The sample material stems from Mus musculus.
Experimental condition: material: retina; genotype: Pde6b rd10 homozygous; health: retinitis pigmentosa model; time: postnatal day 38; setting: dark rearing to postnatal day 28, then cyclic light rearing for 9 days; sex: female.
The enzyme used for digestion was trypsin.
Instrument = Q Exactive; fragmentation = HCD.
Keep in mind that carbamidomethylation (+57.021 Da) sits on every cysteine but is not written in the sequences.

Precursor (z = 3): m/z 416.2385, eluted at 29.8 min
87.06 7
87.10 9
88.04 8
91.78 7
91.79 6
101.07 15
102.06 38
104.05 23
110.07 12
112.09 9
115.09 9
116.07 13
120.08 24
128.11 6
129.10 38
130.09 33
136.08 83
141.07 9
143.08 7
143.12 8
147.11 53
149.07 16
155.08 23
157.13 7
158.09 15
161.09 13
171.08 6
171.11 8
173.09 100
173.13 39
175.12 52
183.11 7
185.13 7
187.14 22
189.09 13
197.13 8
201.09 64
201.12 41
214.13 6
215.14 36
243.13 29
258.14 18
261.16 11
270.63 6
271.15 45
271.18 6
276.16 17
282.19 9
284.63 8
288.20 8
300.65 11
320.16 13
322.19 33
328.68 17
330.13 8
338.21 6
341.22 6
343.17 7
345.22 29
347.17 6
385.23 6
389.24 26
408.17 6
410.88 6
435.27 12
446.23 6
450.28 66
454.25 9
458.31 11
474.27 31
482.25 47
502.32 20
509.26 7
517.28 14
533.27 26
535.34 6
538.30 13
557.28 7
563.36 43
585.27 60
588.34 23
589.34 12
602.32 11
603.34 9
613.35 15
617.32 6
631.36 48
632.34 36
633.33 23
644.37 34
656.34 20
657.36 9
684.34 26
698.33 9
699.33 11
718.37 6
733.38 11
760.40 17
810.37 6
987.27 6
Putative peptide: ADRAGNVIFRK
Confidence: 0.99
Modifications: none; Chemical formula: C54H91N19O15; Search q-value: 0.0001; Precursor neutral mass: 1245.694 Da; Residues whose order the peaks leave open: D2-R3, A4-N6, F9-R10
Matched peaks:
- 87.06: immonium N
- 88.04: immonium D
- 112.09: immonium R-NH3
- 120.08: immonium F
- 129.10: y_1-H2O
- 130.09: y_1-NH3
- 147.11: y_1
- 282.19: y_4++
- 284.63: b_6-NH3++
- 343.17: b_3
- 450.28: y_3
- 563.36: y_4
- 585.27: b_6
- 588.34: y_10++
- 656.34: a_7
- 684.34: b_7